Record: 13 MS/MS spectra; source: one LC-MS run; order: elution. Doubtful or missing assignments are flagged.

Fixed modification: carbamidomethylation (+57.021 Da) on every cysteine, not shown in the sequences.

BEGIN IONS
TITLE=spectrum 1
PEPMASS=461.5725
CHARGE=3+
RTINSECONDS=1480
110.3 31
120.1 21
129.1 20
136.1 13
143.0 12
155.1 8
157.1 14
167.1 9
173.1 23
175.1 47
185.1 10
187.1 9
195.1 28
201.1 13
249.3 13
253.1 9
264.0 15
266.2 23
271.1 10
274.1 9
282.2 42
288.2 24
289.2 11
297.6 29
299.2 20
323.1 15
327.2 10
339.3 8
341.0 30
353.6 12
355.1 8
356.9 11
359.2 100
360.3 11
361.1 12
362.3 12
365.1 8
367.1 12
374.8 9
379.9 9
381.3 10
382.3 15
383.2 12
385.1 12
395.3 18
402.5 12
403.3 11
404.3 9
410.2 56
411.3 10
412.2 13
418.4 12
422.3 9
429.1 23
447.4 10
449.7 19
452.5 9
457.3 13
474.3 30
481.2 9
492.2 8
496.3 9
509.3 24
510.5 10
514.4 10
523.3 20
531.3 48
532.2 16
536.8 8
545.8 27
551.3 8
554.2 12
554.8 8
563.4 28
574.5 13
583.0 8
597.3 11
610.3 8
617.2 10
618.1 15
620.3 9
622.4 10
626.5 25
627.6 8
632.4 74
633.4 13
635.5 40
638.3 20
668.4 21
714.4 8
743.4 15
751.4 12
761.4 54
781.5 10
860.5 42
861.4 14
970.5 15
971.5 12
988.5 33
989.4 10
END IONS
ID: ISGHQVETGDALR
ID confidence: 99%
Lower-ranked matches: n/a
Annotation:
359.2: y3
632.4: y6
761.4: y7
531.3: y5
175.1: y1
860.5: y8
635.5: y12^2+
988.5: y9
110.3: imm H
474.3: y4
563.4: y10^2+
288.2: y2
523.3: b5
532.2: y5 isotope
861.4: y8 isotope
201.1: b2
457.3: y4-NH3
633.4: y6 isotope
751.4: b7
360.3: y3 isotope
381.3: y7^2+
622.4: b6
989.4: y9 isotope

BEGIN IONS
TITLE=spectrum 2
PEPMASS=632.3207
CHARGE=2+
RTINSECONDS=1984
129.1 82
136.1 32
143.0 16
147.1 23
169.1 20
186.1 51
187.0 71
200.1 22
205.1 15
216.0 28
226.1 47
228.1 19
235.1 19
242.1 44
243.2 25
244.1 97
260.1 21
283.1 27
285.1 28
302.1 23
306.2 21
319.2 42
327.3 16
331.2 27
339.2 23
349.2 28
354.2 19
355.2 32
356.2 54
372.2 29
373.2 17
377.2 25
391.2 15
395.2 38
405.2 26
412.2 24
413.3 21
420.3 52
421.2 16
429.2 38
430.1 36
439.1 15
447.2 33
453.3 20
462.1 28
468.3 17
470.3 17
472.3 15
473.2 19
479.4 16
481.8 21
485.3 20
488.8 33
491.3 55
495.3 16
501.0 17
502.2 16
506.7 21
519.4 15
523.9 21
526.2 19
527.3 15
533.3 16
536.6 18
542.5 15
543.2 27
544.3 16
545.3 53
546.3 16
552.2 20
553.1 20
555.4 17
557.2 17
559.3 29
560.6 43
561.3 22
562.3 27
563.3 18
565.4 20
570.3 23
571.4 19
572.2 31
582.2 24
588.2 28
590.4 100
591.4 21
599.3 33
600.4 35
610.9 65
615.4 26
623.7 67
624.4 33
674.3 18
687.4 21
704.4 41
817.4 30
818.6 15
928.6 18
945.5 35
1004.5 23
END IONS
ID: GKYAAVNLQNEG
ID confidence: 99%
Lower-ranked matches: n/a
Annotation:
590.4: b6
623.7: prec-H2O^2+
491.3: b5
420.3: b4
186.1: b2
319.2: y3
704.4: b7
945.5: b9
447.2: y4
136.1: imm Y
817.4: b8
349.2: b3
331.2: b3-H2O
543.2: y5-NH3
591.4: b6 isotope
687.4: b7-NH3
169.1: b2-NH3
928.6: b9-NH3
674.3: y6
421.2: b4 isotope
205.1: y2
818.6: b8 isotope

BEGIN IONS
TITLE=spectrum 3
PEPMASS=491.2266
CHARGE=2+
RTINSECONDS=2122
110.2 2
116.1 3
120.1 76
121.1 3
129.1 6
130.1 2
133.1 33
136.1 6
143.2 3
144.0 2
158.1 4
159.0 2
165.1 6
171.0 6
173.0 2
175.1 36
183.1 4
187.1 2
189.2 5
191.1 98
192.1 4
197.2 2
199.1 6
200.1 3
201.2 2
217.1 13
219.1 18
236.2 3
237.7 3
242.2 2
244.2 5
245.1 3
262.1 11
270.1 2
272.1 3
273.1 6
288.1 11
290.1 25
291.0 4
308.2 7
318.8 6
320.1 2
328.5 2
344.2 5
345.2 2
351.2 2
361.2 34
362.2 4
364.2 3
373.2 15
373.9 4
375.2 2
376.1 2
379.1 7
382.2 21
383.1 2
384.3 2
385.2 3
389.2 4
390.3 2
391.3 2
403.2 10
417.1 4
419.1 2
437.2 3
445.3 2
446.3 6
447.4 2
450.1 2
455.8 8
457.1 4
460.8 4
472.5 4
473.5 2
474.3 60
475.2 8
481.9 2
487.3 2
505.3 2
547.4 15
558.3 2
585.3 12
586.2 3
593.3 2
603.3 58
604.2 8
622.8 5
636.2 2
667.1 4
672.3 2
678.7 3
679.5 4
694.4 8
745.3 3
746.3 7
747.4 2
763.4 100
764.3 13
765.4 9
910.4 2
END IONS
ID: AFCELADR
ID confidence: 99%
Lower-ranked matches: n/a
Annotation:
763.4: y6
191.1: a2
120.1: imm F
474.3: y4
603.3: y5
175.1: y1
361.2: y3
290.1: y2
382.2: y6^2+
219.1: b2
373.2: y6-H2O^2+
764.3: y6 isotope
585.3: y5-H2O
604.2: y5 isotope
475.2: y4 isotope
379.1: b3
746.3: y6-NH3
273.1: y2-NH3
344.2: y3-NH3
158.1: y1-NH3
362.2: y3 isotope
745.3: y6-H2O
272.1: y2-H2O
910.4: y7
747.4: y6-NH3 isotope

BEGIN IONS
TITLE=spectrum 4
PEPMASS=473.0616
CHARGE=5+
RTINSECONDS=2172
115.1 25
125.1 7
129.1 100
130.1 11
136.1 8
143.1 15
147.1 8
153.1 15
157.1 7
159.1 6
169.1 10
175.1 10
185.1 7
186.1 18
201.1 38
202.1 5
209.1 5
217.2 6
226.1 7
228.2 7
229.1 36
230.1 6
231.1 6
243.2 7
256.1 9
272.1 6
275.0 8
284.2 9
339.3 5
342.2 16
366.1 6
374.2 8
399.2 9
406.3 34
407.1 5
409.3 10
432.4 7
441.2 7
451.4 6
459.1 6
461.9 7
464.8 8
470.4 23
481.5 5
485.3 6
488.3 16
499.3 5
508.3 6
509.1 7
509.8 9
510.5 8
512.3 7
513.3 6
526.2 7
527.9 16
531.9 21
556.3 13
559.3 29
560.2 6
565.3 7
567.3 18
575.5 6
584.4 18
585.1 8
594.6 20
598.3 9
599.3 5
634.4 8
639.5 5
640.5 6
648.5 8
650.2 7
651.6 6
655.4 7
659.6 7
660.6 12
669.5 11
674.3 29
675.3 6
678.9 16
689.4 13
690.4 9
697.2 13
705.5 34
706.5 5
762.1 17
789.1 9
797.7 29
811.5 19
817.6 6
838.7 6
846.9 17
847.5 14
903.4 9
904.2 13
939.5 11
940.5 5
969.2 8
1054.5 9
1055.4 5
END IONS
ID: AAGKPMIVAINKIDKHDANAQR
ID confidence: 99%
Lower-ranked matches: n/a
Annotation:
705.5: y12^2+
406.3: y7^2+
797.7: y14^2+
674.3: y6
559.3: y5
115.1: a2
470.4: y8^2+ or y4-H2O
811.5: y7
584.4: y10^2+
762.1: y13^2+
846.9: y15^2+
527.9: y9^2+
488.3: y4
143.1: b2
556.3: b6
939.5: y8
669.5: b7
175.1: y1
1054.5: y9
598.3: b12^2+
903.4: y16^2+
648.5: y11^2+
969.2: y17^2+
374.2: y3
157.1: y1-H2O
125.1: b2-H2O
675.3: y6 isotope
560.2: y5 isotope
1055.4: y9 isotope
940.5: y8 isotope

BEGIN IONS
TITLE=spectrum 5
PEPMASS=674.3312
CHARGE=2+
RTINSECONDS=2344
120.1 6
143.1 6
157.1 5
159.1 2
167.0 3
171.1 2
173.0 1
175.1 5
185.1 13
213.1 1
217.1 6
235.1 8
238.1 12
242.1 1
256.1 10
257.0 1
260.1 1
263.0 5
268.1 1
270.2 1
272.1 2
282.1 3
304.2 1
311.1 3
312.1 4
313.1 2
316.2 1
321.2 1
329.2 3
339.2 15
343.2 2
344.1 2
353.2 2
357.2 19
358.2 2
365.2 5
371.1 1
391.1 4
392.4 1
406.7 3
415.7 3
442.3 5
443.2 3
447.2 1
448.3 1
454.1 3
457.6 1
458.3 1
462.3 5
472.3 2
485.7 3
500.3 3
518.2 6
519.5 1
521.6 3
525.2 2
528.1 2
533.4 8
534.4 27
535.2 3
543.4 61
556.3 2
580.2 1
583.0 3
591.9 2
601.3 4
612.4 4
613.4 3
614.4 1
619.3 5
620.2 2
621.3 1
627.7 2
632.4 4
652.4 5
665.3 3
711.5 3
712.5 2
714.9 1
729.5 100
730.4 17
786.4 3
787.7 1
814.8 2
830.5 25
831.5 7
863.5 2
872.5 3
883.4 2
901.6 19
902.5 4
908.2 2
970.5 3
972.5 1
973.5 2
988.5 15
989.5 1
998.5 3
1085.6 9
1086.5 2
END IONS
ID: FDPSATPVAASER
ID confidence: 99%
Lower-ranked matches: n/a
Annotation:
729.5: y7
543.4: y11^2+
534.4: y11-H2O^2+
830.5: y8
901.6: y9
730.4: y7 isotope
988.5: y10
1085.6: y11
235.1: a2
533.4: y5
831.5: y8 isotope
518.2: b5
175.1: y1
619.3: b6
157.1: y1-H2O
263.0: b2
462.3: y4
902.5: y9 isotope
632.4: y6
601.3: b6-H2O
391.1: y3
711.5: y7-H2O
970.5: y10-H2O
500.3: b5-H2O
620.2: b6 isotope
1086.5: y11 isotope
989.5: y10 isotope

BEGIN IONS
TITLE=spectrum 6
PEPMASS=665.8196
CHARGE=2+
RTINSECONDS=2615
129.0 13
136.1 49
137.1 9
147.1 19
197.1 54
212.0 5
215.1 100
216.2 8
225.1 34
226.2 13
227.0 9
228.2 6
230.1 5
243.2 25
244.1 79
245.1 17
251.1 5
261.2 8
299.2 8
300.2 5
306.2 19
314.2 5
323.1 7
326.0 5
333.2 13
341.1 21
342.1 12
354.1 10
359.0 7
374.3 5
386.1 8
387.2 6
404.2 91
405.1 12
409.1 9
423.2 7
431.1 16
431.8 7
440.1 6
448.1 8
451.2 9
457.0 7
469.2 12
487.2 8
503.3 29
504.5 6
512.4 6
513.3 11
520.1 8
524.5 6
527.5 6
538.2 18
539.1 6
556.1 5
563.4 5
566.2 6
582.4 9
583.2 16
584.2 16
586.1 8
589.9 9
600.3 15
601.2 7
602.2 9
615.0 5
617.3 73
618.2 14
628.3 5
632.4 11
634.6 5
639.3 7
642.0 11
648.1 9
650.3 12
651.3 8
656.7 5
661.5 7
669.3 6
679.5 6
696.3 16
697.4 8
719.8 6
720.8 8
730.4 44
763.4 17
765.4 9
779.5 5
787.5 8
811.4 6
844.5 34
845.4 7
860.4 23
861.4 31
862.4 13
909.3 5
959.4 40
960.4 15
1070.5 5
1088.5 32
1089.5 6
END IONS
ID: ELEDNLNVCPK
ID confidence: 99%
Lower-ranked matches: n/a
Annotation:
215.1: a2
404.2: y3
244.1: y2
617.3: y5
730.4: y6
959.4: y8
844.5: y7
225.1: b2-H2O
1088.5: y9
503.3: y4
243.2: b2
147.1: y1
584.2: b5-NH3
696.3: b6-H2O
583.2: b5-H2O
960.4: y8 isotope
600.3: y5-NH3
618.2: y5 isotope
129.0: y1-H2O
469.2: b4-H2O
405.1: y3 isotope
354.1: b3-H2O
697.4: b6-H2O isotope
386.1: y3-H2O
487.2: b4
845.4: y7 isotope
811.4: b7-NH3
1089.5: y9 isotope
504.5: y4 isotope

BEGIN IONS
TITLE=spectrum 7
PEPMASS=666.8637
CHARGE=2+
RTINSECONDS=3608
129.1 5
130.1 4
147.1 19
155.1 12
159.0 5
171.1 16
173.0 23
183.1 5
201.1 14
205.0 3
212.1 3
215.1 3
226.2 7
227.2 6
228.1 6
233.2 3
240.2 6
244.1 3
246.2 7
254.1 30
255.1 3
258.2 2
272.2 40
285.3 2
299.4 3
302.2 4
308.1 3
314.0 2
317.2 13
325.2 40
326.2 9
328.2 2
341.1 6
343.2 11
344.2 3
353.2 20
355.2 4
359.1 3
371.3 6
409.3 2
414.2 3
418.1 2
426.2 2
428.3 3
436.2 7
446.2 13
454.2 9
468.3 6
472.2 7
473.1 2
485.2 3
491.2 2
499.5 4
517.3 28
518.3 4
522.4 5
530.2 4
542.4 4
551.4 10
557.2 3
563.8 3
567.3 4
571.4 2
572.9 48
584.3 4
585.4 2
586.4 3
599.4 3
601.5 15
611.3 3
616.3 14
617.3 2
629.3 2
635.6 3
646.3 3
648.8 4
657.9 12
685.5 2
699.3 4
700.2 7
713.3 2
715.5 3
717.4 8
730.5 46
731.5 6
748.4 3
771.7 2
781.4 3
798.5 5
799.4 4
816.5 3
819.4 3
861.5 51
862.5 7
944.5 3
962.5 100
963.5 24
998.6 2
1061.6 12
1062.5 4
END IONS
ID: LGTVTMNVAEAVK
ID confidence: 99%
Lower-ranked matches: n/a
Annotation:
962.5: y9
861.5: y8
572.9: y11-H2O^2+
730.5: y7
272.2: b3
254.1: b3-H2O
517.3: y5
963.5: y9 isotope
353.2: b4-H2O
147.1: y1
171.1: b2
601.5: y12-H2O^2+
616.3: y6
446.2: y4
317.2: y3
657.9: prec-H2O^2+
1061.6: y10
343.2: a4
454.2: b5-H2O
717.4: b7
862.5: y8 isotope
472.2: b5
246.2: y2
228.1: y2-H2O
731.5: y7 isotope
371.3: b4
798.5: b8-H2O
129.1: y1-H2O
518.3: y5 isotope
699.3: b7-H2O
1062.5: y10 isotope
816.5: b8
244.1: a3
944.5: y9-H2O
713.3: y7-NH3
473.1: b5 isotope
617.3: y6 isotope

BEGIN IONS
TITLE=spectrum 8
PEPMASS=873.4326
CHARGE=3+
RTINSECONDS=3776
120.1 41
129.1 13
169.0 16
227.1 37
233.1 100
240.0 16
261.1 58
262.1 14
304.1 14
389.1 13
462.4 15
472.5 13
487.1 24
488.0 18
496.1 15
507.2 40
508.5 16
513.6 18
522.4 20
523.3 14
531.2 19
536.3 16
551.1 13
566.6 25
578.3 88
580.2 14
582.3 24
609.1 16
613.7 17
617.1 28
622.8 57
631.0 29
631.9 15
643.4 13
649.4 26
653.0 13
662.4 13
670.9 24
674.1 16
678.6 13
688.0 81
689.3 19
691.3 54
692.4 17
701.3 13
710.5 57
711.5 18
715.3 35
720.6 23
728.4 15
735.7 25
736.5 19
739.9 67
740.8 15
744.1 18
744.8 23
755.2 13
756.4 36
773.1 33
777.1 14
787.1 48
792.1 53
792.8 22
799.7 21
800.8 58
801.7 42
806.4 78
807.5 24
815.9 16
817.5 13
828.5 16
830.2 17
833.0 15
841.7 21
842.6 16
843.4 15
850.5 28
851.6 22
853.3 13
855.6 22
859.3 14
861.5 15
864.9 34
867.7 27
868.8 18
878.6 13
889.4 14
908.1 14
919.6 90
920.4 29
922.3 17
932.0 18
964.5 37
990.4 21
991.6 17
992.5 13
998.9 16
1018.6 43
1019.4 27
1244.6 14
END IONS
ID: IFAGTEHPHAAQNPEVLDIASMNR
ID confidence: 99%
Lower-ranked matches: n/a
Annotation:
233.1: a2
919.6: y8
578.3: y5
688.0: b13^2+
806.4: y7
261.1: b2
800.8: b15^2+
710.5: y19^3+
691.3: y6
792.1: b15-H2O^2+
787.1: y22^3+
1018.6: y9
120.1: imm F
507.2: y4
964.5: b18^2+
756.4: b7
920.4: y8 isotope
631.0: b12^2+
850.5: b16^2+
1019.4: y9 isotope
867.7: prec-H2O^3+
807.5: y7 isotope
990.4: b9
531.2: b10^2+
744.1: y13^2+ or y20^3+
932.0: y17^2+
692.4: y6 isotope
1244.6: y11
389.1: b4

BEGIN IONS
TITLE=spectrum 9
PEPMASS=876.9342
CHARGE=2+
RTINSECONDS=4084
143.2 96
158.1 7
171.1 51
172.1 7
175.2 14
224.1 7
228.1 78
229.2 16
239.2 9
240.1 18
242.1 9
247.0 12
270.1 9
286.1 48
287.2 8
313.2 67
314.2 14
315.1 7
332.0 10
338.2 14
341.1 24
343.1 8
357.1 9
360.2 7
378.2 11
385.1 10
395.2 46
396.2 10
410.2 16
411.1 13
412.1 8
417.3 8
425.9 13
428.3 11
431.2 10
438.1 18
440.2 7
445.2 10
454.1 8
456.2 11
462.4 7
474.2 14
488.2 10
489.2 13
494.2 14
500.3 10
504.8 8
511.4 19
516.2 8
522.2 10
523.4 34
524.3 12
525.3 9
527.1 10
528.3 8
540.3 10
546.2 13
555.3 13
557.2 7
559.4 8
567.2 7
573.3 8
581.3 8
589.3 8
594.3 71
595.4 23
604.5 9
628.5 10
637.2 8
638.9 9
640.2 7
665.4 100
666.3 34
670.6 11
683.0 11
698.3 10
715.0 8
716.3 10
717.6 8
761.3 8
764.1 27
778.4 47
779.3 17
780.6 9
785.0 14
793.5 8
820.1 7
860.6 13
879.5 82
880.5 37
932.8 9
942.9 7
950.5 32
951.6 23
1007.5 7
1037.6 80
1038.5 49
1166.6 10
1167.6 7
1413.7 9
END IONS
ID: AVGIDMESATIAAQGYR
ID confidence: 70%
Lower-ranked matches: AVGIDMESATLAAQGYR (25%)
Leucine and isoleucine cannot be told apart here.
Annotation, taking the likeliest candidate:
665.4: y6
143.2: a2
879.5: y8
1037.6: y10
228.1: b3
594.3: y5
313.2: a4
171.1: b2
1038.5: y10 isotope
778.4: y7
395.2: y3
880.5: y8 isotope
666.3: y6 isotope
523.4: y4
950.5: y9
341.1: b4
951.6: y9 isotope
595.4: y5 isotope
779.3: y7 isotope
175.2: y1
338.2: y2
524.3: y4 isotope
428.3: a5
456.2: b5
378.2: y3-NH3
1166.6: y11
716.3: b7
396.2: y3 isotope
698.3: b7-H2O
559.4: a6
1167.6: y11 isotope
158.1: y1-NH3
440.2: y8^2+

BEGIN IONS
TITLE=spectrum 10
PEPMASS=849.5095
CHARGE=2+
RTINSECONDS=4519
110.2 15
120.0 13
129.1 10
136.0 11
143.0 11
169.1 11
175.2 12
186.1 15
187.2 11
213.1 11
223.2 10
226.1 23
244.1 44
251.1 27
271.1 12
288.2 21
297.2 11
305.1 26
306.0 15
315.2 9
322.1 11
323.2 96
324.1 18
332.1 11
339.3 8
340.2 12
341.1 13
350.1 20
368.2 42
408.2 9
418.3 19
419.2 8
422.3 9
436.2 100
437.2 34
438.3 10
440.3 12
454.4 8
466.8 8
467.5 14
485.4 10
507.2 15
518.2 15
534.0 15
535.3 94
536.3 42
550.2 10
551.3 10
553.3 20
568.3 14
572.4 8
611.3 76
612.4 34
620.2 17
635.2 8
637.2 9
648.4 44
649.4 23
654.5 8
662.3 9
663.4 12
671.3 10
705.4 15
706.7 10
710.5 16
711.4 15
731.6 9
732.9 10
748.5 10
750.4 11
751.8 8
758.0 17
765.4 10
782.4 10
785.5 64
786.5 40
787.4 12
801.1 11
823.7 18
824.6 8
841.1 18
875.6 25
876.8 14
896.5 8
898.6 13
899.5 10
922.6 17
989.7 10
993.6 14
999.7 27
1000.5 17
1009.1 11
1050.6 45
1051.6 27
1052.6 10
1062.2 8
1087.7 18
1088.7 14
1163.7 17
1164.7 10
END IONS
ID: NAHLVIGAVLVPGAAAPK
ID confidence: 99%
Lower-ranked matches: n/a
Annotation:
436.2: b4
323.2: b3
535.3: b5
611.3: y7
1050.6: y12
244.1: y2
648.4: b6
368.2: y4-H2O
536.3: b5 isotope
612.4: y7 isotope
437.2: b4 isotope
1051.6: y12 isotope
305.1: b3-H2O
875.6: b9
226.1: y2-H2O
649.4: b6 isotope
418.3: b4-H2O
1087.7: b11
922.6: y10
1163.7: y13
710.5: y8
518.2: b5-NH3
186.1: b2
705.4: b7
1088.7: b11 isotope
876.8: b9 isotope
993.6: y11
169.1: b2-NH3
297.2: y3-H2O
748.5: a8
1164.7: y13 isotope
129.1: y1-H2O
315.2: y3

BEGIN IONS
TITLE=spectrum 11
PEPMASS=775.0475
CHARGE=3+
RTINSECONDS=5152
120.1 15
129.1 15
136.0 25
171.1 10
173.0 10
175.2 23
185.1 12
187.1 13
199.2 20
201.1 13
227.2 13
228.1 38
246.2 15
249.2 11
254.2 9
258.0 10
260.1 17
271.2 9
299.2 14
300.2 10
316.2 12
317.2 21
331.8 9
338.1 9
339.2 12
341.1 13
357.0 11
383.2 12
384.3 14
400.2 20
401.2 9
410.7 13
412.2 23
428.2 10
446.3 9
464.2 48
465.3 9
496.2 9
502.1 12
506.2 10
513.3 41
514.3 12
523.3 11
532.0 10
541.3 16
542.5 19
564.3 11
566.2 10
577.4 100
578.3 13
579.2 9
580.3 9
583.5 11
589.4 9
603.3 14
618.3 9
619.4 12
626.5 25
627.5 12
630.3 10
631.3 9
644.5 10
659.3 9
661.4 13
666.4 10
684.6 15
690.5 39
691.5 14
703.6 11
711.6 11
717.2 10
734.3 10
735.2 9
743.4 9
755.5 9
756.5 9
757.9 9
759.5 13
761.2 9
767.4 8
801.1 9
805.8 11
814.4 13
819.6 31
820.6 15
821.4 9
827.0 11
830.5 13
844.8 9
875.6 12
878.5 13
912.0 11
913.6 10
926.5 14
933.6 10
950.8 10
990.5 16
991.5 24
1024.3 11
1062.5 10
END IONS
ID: GGILAEYGLSDEQGNEIIM[+15.9949]AAR
ID confidence: 99%
Lower-ranked matches: n/a
Annotation:
577.4: y5
464.2: y4
513.3: a6
690.5: y6
228.1: b3
819.6: y7
136.0: imm Y
175.2: y1
412.2: b5
317.2: y3
541.3: b6
990.5: y9
246.2: y2
820.6: y7 isotope
691.5: y6 isotope
603.3: b12^2+
578.3: y5 isotope
523.3: b6-H2O
933.6: y8 or a10
743.4: b8-H2O
465.3: y4 isotope

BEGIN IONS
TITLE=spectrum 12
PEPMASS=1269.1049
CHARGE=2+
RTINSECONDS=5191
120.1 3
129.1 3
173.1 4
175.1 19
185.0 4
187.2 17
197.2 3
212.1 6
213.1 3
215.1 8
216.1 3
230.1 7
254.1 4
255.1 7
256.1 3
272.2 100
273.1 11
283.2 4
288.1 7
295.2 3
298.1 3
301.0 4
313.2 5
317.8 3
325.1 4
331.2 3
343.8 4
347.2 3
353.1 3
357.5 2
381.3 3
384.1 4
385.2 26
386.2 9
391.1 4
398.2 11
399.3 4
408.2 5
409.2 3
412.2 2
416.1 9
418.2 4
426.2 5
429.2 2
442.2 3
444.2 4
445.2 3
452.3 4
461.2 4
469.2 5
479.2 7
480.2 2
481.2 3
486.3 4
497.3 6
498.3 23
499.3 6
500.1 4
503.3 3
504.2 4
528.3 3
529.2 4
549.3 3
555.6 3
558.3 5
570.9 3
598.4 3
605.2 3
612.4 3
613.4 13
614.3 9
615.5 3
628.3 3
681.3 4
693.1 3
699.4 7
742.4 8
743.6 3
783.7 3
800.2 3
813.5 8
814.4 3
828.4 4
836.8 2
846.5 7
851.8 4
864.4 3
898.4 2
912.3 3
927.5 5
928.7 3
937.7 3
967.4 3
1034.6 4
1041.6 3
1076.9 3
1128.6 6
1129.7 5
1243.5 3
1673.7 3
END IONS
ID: TLGATADSFSTEIDSNNAEDLLPR
ID confidence: 99%
Lower-ranked matches: n/a
Annotation:
272.2: y2 or b3
385.2: y3
498.3: y4
175.1: y1
187.2: a2
613.4: y5
386.2: y3 isotope
416.1: a5
215.1: b2
742.4: y6
813.5: y7
699.4: b8-H2O
846.5: b9-H2O
499.3: y4 isotope
1128.6: y10
497.3: b6-H2O
426.2: b5-H2O
927.5: y8
1129.7: y10 isotope
444.2: b5
1034.6: b11-H2O
612.4: b7-H2O
928.7: y8 isotope
197.2: b2-H2O
1041.6: y9
814.4: y7 isotope
743.6: y6 isotope
864.4: b9
120.1: imm F

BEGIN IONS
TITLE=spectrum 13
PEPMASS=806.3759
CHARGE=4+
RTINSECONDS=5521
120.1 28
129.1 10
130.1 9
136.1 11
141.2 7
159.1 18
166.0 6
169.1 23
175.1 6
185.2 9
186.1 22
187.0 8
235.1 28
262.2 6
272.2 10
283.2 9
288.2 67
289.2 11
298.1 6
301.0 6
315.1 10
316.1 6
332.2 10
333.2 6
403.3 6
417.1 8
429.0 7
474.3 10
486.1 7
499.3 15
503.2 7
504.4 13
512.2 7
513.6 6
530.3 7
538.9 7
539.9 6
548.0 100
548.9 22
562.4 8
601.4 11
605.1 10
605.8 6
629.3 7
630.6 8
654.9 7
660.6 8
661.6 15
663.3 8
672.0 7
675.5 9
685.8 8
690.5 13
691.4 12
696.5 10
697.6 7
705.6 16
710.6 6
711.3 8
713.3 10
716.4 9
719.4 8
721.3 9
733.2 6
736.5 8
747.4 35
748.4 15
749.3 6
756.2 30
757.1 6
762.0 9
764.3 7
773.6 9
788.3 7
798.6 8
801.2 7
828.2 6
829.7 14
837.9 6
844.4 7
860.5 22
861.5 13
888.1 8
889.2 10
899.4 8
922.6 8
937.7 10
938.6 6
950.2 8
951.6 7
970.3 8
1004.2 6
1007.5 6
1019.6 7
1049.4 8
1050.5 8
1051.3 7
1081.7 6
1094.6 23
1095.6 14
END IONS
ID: GQESAGYHGYWITDFTTVDPHLGSEADLR
ID confidence: 99%
Lower-ranked matches: n/a
Annotation:
548.0: y10^2+
288.2: y2
747.4: y7
756.2: y14^2+
120.1: imm F
1094.6: y10
169.1: b2-NH3
186.1: b2
860.5: y8
159.1: imm W
705.6: y13^2+
748.4: y7 isotope
499.3: y9^2+
1095.6: y10 isotope
829.7: y15^2+
504.4: y14^3+
861.5: y8 isotope
136.1: imm Y
315.1: b3
474.3: y4
937.7: y17^2+
675.5: b12^2+
1050.5: b10
654.9: y12^2+
530.3: b6
1051.3: b10 isotope
298.1: b3-NH3
403.3: y3
175.1: y1

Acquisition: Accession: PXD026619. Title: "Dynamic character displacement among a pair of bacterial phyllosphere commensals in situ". Species in the dataset: Rhizobium sp. Leaf68 and Sphingomonas sp. Leaf257. Two leaf commensal bacteria, Sphingomonas Leaf257 and Rhizobium Leaf68, were recovered from Arabidopsis phyllosphere after mono- or co-colonization and their proteomes compared. Growth on agar served as a reference to in planta conditions. The aim was to test whether co-occurrence shifts proteome allocation. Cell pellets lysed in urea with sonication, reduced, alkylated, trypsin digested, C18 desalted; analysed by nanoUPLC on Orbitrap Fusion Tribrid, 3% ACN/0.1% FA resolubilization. The enzyme used for digestion was trypsin. Acquired on Orbitrap Fusion with HCD. Fragment m/z values are accurate only to about 0.5.